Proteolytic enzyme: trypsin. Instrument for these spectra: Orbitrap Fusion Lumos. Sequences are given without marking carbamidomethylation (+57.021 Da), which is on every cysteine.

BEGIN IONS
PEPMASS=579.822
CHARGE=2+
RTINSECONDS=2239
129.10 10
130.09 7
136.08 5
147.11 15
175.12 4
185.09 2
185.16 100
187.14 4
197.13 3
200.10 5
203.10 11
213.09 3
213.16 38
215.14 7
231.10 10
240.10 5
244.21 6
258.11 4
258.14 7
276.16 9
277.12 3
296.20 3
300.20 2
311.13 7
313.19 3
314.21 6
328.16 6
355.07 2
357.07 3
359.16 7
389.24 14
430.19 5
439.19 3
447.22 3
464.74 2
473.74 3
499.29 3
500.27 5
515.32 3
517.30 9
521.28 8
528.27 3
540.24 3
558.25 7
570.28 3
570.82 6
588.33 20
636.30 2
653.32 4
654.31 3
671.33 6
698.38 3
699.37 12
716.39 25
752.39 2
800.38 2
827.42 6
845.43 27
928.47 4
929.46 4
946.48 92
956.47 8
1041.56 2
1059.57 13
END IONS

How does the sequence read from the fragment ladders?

The 2+ precursor ion, m/z 579.822, has neutral mass 1157.629 Da.

In the y series, reading runs from the C-terminus and begins at water plus a proton (19.018):
y1 147.11: +128.09 = K
y2 276.16: +129.05 = E
y3 389.24: +113.08 = L/I
y4 517.30: +128.06 = Q
y5 588.33: +71.03 = A
y6 716.39: +128.06 = Q
y7 845.43: +129.04 = E
y8 946.48: +101.05 = T
y9 1059.57: +113.09 = L/I
MH+ exceeds the last y ion by 99.07, corresponding to V

b ions, from the N-terminus, starting at a proton (1.007):
b2 213.16: +212.15 = perhaps L/I + V (order unknown)
b3 314.21: +101.05 = T

Spectrum assigned to VLTEQAQLEK (calc. 1157.629 Da). Caveat: nothing in these steps tells L from I.

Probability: 99%
Peak annotations: {"y1": 147.11, "y2": 276.16, "y3": 389.24, "y4": 517.30, "y5": 588.33, "y6": 716.39, "y7": 845.43, "y8": 946.48, "y8^2+": 473.74, "y9": 1059.57, "b2": 213.16, "b3": 314.21, "y1-H2O": 129.10, "y1-NH3": 130.09, "y2-H2O": 258.14, "y4-H2O": 499.29, "y4-NH3": 500.27, "y6-H2O": 698.38, "y6-NH3": 699.37, "y7-H2O": 827.42, "y8-H2O": 928.47, "y8-NH3": 929.46, "y8-H2O^2+": 464.74, "y9-H2O": 1041.56, "y9-H2O^2+": 521.28, "b3-H2O": 296.20, "b7-H2O": 752.39, "a2": 185.16, "prec-H2O^2+": 570.82, "internal LT-CO": 187.14, "internal LT-H2O": 197.13, "internal QA": 200.10, "internal TE-CO": 203.10, "internal TE-H2O": 213.09, "internal LT": 215.14, "internal TE": 231.10, "internal EQ-H2O": 240.10, "internal EQ": 258.11, "internal AQL": 313.19, "internal QAQ": 328.16, "internal TEQ": 359.16, "internal TEQA": 430.19}